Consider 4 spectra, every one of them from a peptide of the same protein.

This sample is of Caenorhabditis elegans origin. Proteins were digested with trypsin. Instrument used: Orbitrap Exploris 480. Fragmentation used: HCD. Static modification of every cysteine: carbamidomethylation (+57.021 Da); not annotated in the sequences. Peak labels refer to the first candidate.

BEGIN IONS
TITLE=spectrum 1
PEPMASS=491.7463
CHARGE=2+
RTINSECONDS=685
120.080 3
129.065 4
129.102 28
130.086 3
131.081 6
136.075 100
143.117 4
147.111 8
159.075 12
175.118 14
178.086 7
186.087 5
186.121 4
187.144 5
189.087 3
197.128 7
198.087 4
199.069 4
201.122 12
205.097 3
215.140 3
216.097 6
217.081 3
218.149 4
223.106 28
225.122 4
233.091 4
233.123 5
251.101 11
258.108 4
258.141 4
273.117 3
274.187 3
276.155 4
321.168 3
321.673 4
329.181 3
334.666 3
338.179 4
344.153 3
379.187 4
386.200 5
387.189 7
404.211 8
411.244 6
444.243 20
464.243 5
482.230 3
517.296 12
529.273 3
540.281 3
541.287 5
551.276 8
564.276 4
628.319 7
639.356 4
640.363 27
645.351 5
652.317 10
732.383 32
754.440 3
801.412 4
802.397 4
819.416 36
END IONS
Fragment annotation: y1 (147.111), y2 (276.155), y3 (404.211), y4 (517.296), y5 (645.351), y6 (732.383), y7 (819.416), b2 (251.101), y1-H2O (129.102), y1-NH3 (130.086), y2-H2O (258.141), y3-H2O (386.200), y3-NH3 (387.189), y5-NH3 (628.319), y7-H2O (801.412), y7-NH3 (802.397), b2-H2O (233.091), a2 (223.106), int. SQ-H2O (198.087), int. SQ (216.097), int. QE (258.108), int. SQI (329.181), immonium Y (136.075)
Peptide matches: {"YSSQIQEK": "high, 99%"}

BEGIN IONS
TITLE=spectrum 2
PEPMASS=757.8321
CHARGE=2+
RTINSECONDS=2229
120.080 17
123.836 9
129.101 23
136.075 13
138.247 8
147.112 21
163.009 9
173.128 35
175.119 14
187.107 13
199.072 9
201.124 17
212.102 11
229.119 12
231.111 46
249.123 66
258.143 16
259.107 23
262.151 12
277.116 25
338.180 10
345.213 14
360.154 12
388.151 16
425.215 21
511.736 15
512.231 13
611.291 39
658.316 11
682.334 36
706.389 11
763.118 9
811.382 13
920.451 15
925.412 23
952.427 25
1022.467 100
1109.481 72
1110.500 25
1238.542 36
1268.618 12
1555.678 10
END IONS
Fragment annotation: y1 (175.119), y2 (262.151), y3 (425.215), y4 (611.291), y5 (682.334), y6 (811.382), y7 (925.412), y8 (1022.467), y8++ (511.736), y9 (1109.481), y10 (1238.542), b2 (277.116), b2-H2O (259.107), b3-H2O (388.151), a2 (249.123), int. PN (212.102), immonium F (120.080), immonium Y (136.075)
Peptide matches: {"EFESPNEAWYSR": "high, 99%"}

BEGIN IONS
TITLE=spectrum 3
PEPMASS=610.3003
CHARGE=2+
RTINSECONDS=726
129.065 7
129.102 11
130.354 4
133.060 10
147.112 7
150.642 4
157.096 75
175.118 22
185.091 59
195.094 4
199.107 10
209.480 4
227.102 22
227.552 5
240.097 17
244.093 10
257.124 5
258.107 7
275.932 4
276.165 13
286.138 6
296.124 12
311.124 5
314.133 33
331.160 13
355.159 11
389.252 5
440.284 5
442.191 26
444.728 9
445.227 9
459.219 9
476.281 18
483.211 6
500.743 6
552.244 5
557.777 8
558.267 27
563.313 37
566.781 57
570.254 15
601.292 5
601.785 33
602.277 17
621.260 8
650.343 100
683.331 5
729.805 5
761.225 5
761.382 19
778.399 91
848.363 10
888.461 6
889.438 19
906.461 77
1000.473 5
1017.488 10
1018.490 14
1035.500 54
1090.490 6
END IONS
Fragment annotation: y1 (175.118), y2 (276.165), y3 (389.252), y4 (476.281), y5 (563.313), y6 (650.343), y7 (778.399), y8 (906.461), y9 (1035.500), y10++ (566.781), b2 (185.091), b3 (314.133), b4 (442.191), b5 (570.254), y7-NH3 (761.382), y8-NH3 (889.438), y8-H2O++ (444.728), y9-H2O (1017.488), y10-H2O++ (557.777), y10-NH3++ (558.267), b3-H2O (296.124), b5-H2O (552.244), a2 (157.096), a3 (286.138), prec-H2O++ (601.292), prec-NH3++ (601.785), int. PE-CO (199.107), int. PE (227.102), int. EQ-H2O (240.097), int. QQ (257.124), int. EQ (258.107), int. PEQ (355.159), y8-H2O++ isotope (445.227)
Peptide matches: {"SPEQQSSSLTR": "high, 99%"}

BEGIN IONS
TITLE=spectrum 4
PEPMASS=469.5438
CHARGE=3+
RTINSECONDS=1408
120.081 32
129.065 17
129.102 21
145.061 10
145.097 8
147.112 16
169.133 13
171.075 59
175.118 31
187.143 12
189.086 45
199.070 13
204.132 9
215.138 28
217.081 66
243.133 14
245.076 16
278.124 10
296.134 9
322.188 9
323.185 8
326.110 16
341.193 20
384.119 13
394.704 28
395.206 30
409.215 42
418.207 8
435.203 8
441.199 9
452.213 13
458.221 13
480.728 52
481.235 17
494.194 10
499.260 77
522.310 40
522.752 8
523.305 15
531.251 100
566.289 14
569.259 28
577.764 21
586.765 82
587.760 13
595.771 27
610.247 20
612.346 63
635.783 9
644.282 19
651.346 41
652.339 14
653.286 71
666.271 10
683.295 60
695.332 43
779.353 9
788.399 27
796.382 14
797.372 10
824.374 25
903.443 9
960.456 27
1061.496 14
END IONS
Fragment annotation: y1 (175.118), y2 (322.188), y3 (409.215), y4 (522.310), y5 (651.346), y6 (788.399), y6++ (394.704), y7 (903.443), y7++ (452.213), y8 (960.456), y8++ (480.728), y9 (1061.496), y9++ (531.251), y10++ (595.771), y11++ (653.286), b2 (217.081), y10-H2O++ (586.765), y11-H2O++ (644.282), b2-H2O (199.070), a2 (189.086), int. EL-CO (215.138), int. EL (243.133), int. DE (245.076), immonium F (120.081)
Peptide matches: {"TDETGDHELSFR": "high, 99%"}

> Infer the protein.
DEP domain-containing protein (depd-5, A0ACB1G5X2).